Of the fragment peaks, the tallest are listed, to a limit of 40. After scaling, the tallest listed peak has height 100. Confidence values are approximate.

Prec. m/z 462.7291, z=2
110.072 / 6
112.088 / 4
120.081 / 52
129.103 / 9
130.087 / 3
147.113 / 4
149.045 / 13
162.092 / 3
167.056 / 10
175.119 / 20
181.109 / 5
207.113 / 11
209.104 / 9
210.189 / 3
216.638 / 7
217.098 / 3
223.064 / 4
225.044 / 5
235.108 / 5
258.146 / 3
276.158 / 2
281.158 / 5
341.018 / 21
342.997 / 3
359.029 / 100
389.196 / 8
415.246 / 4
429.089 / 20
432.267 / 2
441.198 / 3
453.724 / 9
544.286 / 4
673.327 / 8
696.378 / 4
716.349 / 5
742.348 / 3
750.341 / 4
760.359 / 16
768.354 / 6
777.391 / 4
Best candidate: FSEETRR, probability 90%
Modifications: none
Formula: C38H61N13O14
Monoisotopic mass: 923.4461 Da
Mass error: -2.6 ppm
Intensity explained: 39%
Backbone bonds with an ion: 5 of 6
Precursor neutral mass: 923.444 Da
Order not fixed by the main ion series: T5-R6
Fragment matches:
imm R-NH3: 112.088
imm F: 120.081
y1: 175.119
a2: 207.113
b2-H2O: 217.098
b2: 235.108
y4^2: 281.158
y6^2: 389.196
y3-NH3: 415.246
y3: 432.267
precursor-H2O^2: 453.724
y4-NH3: 544.286
y5-NH3: 673.327
b6: 750.341
y6-NH3: 760.359
y6: 777.391

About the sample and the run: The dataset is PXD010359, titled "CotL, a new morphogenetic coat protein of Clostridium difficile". Sampled organism(s): Clostridioides difficile 630. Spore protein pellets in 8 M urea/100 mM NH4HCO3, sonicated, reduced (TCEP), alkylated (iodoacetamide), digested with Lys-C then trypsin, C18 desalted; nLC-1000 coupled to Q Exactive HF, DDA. Sample details: strain: 630; material: spores; extract: total spore proteins, urea 8 M. Cleavage enzyme: trypsin. Which instrument and fragmentation? Q Exactive HF and HCD.